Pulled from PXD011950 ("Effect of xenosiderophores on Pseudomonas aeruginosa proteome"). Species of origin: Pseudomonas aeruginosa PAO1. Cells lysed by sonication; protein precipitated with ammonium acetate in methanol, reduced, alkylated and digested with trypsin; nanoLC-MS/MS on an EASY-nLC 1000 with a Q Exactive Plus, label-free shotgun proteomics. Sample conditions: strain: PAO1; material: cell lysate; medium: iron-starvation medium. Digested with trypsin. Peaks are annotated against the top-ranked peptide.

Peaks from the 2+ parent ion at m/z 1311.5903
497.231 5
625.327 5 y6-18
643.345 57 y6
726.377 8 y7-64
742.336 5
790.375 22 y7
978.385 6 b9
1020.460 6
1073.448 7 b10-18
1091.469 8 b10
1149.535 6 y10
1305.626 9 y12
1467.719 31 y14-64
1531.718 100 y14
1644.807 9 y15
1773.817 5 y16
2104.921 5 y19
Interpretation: TTDVTGNC(+57.02)ELPEGVEMVM(+15.99)PGDNIK, 85%; or other, 15%
Modifications: carbamidomethylation on C8 and oxidation on M18 | Molecular formula: C107H176N28O42S3 | Precursor error: +0.1 ppm | Bond coverage: 8 of 23 | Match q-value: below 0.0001 | Organism: Pseudomonas aeruginosa | Residues the ladder does not order: T1-T5, G6-C8, P11-E12, G13-V14, E15-V17, P19-K24